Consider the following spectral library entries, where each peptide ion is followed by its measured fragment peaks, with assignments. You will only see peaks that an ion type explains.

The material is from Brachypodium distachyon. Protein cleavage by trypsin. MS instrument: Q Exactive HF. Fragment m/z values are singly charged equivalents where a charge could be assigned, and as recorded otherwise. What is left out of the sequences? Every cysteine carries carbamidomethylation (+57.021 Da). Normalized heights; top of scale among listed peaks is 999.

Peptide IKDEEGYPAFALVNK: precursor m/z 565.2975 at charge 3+
136.076=999 "immonium Y"
120.081=677 "immonium F"
129.103=586 "y(1)-H2O"
691.417=554 "y(6)"
835.383=455 "b(7)"
544.344=439 "y(5)"
261.155=393 "y(2)"
169.098=387 "int. PA"
141.102=365 "int. PA-CO"
859.498=365 "y(8)"
762.452=283 "y(7)"
360.225=230 "y(3)"
316.166=187 "int. PAF"
473.311=169 "y(4)"
244.130=149 "y(2)-NH3"
672.324=134 "b(6)"
430.256=134 "y(8)^2+"
387.202=126 "int. PAFA"
147.113=124 "y(1)"
219.113=115 "int. AF"
332.198=103 "int. FAL"
431.142=100 "int. DEEG"
599.352=77 "int. PAFALV"
130.086=72 "y(1)-NH3"
343.203=65 "y(3)-NH3"
500.284=58 "int. PAFAL"
Confidence: 99%

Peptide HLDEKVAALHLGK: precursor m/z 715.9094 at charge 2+
251.150=999 "b(2)"
110.072=748 "immonium H"
223.155=637 "a(2)"
1180.674=511 "y(11)"
317.219=478 "y(3)"
129.102=475 "y(1)-H2O"
1114.598=275 "b(10)"
1227.682=240 "b(11)"
204.135=230 "y(2)"
977.543=216 "b(9)"
454.277=215 "y(4)"
366.177=166 "b(3)"
864.459=164 "b(8)"
709.437=162 "y(7)"
808.503=154 "y(8)"
706.912=142 "p-H2O^2+"
147.113=139 "y(1)"
348.167=133 "b(3)-H2O"
936.593=107 "y(9)"
1199.683=97 "a(11)"
495.218=96 "b(4)"
623.314=95 "b(5)"
1065.623=67 "y(10)"
567.357=67 "y(5)"
638.392=65 "y(6)"
428.249=51 "int. EKVA"
1293.745=51 "y(12)"
186.123=48 "y(2)-H2O"
130.086=47 "y(1)-NH3"
704.372=44 "b(6)-H2O"
707.402=44 "p-NH3^2+"
722.372=44 "b(6)"
793.424=36 "b(7)"
642.846=36 "b(12)^2+"
647.384=36 "y(12)^2+"
949.542=24 "a(9)"
Confidence: 99%